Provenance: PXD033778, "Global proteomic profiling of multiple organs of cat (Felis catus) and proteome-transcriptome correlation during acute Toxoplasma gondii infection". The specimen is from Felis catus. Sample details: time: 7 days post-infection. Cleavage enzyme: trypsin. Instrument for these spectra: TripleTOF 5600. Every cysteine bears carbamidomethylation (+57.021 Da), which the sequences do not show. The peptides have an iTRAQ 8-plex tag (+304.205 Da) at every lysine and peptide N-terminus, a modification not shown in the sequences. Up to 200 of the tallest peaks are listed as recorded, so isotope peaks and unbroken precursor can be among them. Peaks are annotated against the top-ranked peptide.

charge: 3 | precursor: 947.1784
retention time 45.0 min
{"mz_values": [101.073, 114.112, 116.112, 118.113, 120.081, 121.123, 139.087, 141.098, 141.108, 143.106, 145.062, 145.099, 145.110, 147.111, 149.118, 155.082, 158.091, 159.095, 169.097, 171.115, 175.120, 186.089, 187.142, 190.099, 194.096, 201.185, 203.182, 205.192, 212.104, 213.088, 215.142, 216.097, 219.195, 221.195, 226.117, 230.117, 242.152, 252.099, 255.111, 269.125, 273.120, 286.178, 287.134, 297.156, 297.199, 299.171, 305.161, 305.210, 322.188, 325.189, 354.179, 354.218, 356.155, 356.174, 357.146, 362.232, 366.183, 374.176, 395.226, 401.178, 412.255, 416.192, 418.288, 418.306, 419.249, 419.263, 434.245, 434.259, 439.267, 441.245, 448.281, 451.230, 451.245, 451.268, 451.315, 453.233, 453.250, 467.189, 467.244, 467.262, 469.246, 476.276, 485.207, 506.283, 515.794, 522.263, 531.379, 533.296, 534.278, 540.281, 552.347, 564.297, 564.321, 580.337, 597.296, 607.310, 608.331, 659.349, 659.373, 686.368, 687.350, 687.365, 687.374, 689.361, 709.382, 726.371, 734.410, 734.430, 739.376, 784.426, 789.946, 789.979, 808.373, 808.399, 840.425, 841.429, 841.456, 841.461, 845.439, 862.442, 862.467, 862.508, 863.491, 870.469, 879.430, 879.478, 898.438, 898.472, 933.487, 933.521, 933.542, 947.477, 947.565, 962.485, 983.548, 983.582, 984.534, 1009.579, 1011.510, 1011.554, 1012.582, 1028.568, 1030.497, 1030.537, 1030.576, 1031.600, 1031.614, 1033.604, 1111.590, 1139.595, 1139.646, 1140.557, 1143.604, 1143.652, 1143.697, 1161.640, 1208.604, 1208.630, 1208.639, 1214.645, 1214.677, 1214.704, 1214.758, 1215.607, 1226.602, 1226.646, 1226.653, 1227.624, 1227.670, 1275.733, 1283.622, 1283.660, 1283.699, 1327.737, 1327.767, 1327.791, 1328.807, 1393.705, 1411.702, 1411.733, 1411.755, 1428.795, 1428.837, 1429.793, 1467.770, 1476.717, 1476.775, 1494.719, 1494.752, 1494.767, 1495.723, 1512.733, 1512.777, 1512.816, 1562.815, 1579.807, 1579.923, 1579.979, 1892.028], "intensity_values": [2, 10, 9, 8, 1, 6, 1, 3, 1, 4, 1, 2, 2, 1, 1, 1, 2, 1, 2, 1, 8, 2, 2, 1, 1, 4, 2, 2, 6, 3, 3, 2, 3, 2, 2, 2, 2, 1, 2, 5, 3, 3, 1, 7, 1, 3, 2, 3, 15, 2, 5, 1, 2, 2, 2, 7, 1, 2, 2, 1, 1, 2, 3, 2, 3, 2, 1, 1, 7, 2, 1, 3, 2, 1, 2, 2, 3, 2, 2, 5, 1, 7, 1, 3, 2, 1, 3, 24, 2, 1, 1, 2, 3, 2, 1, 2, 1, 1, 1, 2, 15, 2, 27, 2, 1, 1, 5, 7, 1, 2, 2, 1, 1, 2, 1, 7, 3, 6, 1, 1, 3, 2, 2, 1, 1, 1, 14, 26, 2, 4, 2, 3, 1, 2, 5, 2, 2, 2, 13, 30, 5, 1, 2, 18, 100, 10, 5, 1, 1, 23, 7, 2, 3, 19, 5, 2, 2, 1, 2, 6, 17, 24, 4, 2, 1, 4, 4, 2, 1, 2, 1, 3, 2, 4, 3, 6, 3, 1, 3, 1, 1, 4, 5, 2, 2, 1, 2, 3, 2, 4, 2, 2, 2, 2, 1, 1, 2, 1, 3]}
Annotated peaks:
- y1+ +R, 175.120
- y2+ +F, 322.188
- y3+ +E, 451.230
- y3++, 226.117
- y4+ +I, 564.321
- y6+ +GL, 734.410
- y7+ +Q, 862.467
- y8+ +A, 933.521
- y8++, 467.262
- y9+ +P, 1030.576
- y9++, 515.794
- y10+ +L, 1143.652
- y11+ +A, 1214.677
- y12+ +I, 1327.767
- y13+ +T, 1428.837
- y20++, 1028.568
- b1+ +G, 362.232
- b2+ +G, 419.249
- b3+ +G, 476.276
- b4+ +G, 533.296
- b6+ +PG, 687.374
- b7+ +P, 784.426
- b8+ +G, 841.456
- b9+ +G, 898.472
- b10+ +L, 1011.554
- b11+ +Q, 1139.595
- b12+ +S, 1226.646
- b13+ +G, 1283.660
- b14+ +Q, 1411.702
- b15+ +T, 1512.777
- y1-NH3+, 158.091
- y2-NH3+, 305.161
- y7-NH3+, 845.439
- b12-H2O+, 1208.630
- b14-H2O+, 1393.705
- b15-H2O+, 1494.767
- a3+, 448.281
- a9+, 870.469
- int(SG), 145.062
- int(GP), 155.082
- int(PA), 169.097
- int(GL), 171.115
- int(GQ), 186.089
- int(GGP), 212.104
- int(QS), 216.097
- int(LQ), 242.152
- int(QSG-H2O), 255.111
- int(GGGP), 269.125
- int(QSG), 273.120
- int(TIA), 286.178
- int(GQT), 287.134
- int(PAQ), 297.156
- int(GLQ), 299.171
- int(PGGL), 325.189
- int(PAQG), 354.179
- int(QSGQ), 401.178
- int(QGLI), 412.255
- int(PGGLQ), 453.250
- int(PGGLQS), 540.281
- reporter ion, 114.112
- reporter ion, 116.112
- reporter ion, 118.113
- reporter ion, 121.123
Best hit: GGGGPGPGGLQSGQTIALPAQGLIEFR 99%
Mods: only the fixed ones; Molecular formula: C118[13C]7H203N36[15N]O38; Monoisotopic mass: 2838.5295 Da; Cleavages seen: 24 of 26; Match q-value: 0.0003; Precursor neutral mass: 2838.513 Da